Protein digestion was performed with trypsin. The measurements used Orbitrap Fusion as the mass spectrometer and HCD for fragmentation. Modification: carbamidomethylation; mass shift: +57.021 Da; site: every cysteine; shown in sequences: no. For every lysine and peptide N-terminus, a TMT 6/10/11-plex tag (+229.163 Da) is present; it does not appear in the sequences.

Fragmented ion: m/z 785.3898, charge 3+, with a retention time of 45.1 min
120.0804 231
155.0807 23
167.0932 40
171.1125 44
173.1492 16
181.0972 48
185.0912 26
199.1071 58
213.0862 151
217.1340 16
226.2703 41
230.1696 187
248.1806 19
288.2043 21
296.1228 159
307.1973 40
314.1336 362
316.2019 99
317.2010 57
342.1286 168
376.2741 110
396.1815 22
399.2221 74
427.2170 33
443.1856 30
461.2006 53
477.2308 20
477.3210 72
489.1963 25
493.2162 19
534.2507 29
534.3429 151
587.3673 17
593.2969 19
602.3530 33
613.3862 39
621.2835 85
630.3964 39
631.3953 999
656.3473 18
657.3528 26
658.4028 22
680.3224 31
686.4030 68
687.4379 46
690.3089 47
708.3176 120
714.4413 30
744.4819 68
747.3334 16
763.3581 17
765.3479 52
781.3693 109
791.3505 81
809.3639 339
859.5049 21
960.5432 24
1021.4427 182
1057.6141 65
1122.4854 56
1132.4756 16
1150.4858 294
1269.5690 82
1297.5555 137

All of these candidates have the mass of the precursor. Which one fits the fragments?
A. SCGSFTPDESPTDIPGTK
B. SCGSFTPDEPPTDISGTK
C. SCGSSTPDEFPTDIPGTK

C, which is SCGSSTPDEFPTDIPGTK. Per candidate, the matched b and y ions number 14 for A, 7 for B and 17 for C.

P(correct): 99%
Peaks accounted for: 120.08 (imm F), 155.08 (int. PG), 171.11 (int. TP-28), 181.10 (int. TP-18), 185.09 (int. PD-28), 199.11 (int. TP), 213.09 (int. PD), 230.17 (whole tag), 296.12 (int. TPD-18), 307.20 (y4-18^2), 314.13 (int. TPD), 316.20 (y4^2), 317.20 (b1), 342.13 (int. PDE), 376.27 (y1), 427.22 (int. PTDI), 461.20 (int. FPTD), 477.23 (b2), 477.32 (y2), 489.20 (int. PDEF), 534.25 (b3), 534.34 (y3), 613.39 (y4-18), 621.28 (b4), 631.40 (y4), 680.32 (a5), 690.31 (b5-18), 708.32 (b5), 744.48 (y5), 781.37 (a6), 791.35 (b6-18), 809.36 (b6), 859.50 (y6), 1021.44 (b8), 1057.61 (y8), 1122.49 (a9), 1132.48 (b9-18), 1150.49 (b9), 1297.56 (b10)